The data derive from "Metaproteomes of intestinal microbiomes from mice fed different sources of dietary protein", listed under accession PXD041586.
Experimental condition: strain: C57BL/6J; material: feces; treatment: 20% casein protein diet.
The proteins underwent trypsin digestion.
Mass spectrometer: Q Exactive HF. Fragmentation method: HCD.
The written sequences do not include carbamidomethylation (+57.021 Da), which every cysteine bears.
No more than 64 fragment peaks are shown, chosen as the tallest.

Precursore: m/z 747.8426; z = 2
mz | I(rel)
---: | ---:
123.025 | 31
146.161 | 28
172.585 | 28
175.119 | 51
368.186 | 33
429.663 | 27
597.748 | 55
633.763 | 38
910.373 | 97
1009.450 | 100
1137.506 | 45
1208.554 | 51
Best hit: GTQAQVQEEYEGR, probability 0.90
Matched intensity: 59%
Bond coverage: 5 of 12
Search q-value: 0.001
From protein: Polymeric immunoglobulin receptor (Pigr, O70570)
Protein positions: 399-411
Peptide ends: one end was not made by the enzyme
Order not fixed by the main ion series: G1-Q3, Q7-G12
Peaks accounted for:
* 175.119 = y1
* 910.373 = y7
* 1009.450 = y8
* 1137.506 = y9
* 1208.554 = y10